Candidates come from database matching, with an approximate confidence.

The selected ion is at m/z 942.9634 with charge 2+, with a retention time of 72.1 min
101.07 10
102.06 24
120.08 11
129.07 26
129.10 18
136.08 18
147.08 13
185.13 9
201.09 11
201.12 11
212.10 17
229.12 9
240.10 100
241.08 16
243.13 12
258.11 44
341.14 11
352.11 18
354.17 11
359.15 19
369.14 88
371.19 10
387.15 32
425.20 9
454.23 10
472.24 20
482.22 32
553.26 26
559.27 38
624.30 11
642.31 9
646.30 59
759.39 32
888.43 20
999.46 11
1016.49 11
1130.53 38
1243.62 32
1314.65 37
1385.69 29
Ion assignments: 240.10 (b2-H2O); 369.14 (b3-H2O); 646.30 (y6); 258.11 (b2); 1130.53 (y10); 559.27 (y5); 1314.65 (y12); 1243.62 (y11); 387.15 (b3); 482.22 (b4-H2O); 759.39 (y7); 1385.69 (y13); 553.26 (b5-H2O); 102.06 (a1); 472.24 (y4); 888.43 (y8); 359.15 (y3); 129.10 (y1-H2O); 241.08 (b2-NH3); 243.13 (int(EL)); 341.14 (y3-H2O); 999.46 (y9-NH3); 624.30 (b6-H2O); 1016.49 (y9); 201.12 (int(LS)); 454.23 (y4-H2O); 101.07 (Imm-Q); 371.19 (int(QEL)); 642.31 (b6); 185.13 (int(LA))
Best match: EQELAALNQELSSLN(-nh3)DK
Confidence in the match: likely
Observed mass: 1883.912 Da

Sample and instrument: Species sampled: Drosophila melanogaster. Proteolysis: trypsin. Instrument and fragmentation method: Q Exactive, HCD.